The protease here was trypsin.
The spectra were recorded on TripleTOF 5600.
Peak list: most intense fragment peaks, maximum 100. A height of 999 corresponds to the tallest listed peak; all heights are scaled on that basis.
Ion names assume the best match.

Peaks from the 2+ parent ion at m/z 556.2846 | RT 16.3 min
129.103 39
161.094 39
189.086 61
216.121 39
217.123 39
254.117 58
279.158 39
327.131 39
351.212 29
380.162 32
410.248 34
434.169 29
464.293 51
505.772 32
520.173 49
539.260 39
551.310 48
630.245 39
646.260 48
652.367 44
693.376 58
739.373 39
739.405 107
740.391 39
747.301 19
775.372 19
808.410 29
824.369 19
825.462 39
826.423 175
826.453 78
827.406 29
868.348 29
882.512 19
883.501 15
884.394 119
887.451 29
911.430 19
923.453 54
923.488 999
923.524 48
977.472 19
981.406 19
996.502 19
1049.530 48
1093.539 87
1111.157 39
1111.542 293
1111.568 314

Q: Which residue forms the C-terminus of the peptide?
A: K, lysine.

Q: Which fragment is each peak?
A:
ion	m/z
y4	464.293
y5	551.310
y6	652.367
y7	739.405
y8	826.423
y9	923.488
b2	189.086
y1-H2O	129.103
y8-H2O	808.410
a2	161.094
parent	1111.568

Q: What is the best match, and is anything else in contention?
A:
  TSPSSTSIGFK, 99%

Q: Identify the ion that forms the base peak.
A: The signal at m/z 923.488 is annotated y9: the last 9 residues (PSSTSIGFK), charge 1+.

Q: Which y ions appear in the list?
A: y4, y5, y6, y7, y8 and y9.

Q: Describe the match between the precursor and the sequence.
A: The theoretical value, m/z 556.2851, yields a relative error of -0.9 ppm.

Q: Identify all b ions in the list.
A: b2.